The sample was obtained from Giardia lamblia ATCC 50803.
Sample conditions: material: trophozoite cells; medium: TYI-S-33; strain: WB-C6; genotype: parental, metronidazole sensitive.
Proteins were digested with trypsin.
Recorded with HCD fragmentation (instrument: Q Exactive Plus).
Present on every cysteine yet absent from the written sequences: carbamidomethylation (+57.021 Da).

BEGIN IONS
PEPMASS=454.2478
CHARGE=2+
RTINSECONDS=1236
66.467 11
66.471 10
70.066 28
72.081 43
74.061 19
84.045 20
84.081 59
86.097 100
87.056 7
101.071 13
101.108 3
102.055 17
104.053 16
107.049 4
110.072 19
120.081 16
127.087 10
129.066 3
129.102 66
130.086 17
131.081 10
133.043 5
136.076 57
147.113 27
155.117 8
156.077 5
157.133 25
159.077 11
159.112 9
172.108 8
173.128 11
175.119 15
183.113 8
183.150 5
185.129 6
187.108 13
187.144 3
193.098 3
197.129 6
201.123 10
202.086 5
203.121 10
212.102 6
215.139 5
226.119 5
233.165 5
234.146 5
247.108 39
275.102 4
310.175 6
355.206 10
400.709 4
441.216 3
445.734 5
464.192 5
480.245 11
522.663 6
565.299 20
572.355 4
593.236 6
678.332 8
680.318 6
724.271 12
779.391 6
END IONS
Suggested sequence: KVDPFSSK [99%]
Molecular formula: C41H66N10O13; Calculated monoisotopic mass: 906.4811 Da; Precursor error: -0.0 ppm; Share of listed intensity explained: 32%; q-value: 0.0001; Protein: Large ribosomal subunit protein uL4 (GL50803_0017547, A8B7H8); Protein's organism: Giardia intestinalis; Measured neutral mass: 906.481 Da; Order taken from the database: P4-S6
Fragment ions: 70.066 (imm P) | 72.081 (imm V) | 84.081 (imm K-NH3) | 101.108 (a1) | 120.081 (imm F) | 129.102 (y1-H2O) | 130.086 (y1-NH3) | 147.113 (y1) | 234.146 (y2) | 445.734 (prec-NH3²⁺) | 565.299 (y5) | 680.318 (y6) | 779.391 (y7)